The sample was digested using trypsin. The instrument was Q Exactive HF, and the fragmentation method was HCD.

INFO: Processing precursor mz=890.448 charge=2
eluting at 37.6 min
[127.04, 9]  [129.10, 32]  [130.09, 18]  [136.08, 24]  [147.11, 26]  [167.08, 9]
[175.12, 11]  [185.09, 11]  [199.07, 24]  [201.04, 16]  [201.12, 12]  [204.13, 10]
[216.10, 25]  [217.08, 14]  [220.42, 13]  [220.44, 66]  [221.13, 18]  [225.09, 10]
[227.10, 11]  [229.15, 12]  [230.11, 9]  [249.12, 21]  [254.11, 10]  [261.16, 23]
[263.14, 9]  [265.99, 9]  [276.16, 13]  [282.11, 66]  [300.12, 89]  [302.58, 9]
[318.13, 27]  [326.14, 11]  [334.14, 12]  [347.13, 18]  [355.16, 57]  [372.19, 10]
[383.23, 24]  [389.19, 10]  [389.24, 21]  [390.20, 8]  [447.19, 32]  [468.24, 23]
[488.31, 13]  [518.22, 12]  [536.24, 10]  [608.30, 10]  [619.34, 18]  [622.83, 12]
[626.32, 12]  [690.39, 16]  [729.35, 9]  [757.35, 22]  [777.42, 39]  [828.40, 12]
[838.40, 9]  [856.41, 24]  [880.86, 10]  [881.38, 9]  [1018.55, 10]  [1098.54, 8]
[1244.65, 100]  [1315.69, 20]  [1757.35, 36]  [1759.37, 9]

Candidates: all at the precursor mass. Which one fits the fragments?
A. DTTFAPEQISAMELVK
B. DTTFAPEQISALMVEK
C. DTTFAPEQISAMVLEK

DTTFAPEQISAMVLEK, listed as C. Tally of matched b and y ions: 12 for A, 12 for B and 14 for C.

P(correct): 0.99
Fragment ions: 129.10 is y1-18, 130.09 is y1-17, 147.11 is y1, 199.07 is b2-18, 217.08 is b2, 276.16 is y2, 300.12 is b3-18, 318.13 is b3, 355.16 is int PEQ, 389.19 is int SAMV, 389.24 is y3, 447.19 is b4-18, 468.24 is int PEQI, 488.31 is y4, 518.22 is b5-18, 536.24 is b5, 619.34 is y5, 622.83 is y11^2, 626.32 is int PEQISA, 690.39 is y6, 777.42 is y7, 1018.55 is y9, 1244.65 is y11, 1315.69 is y12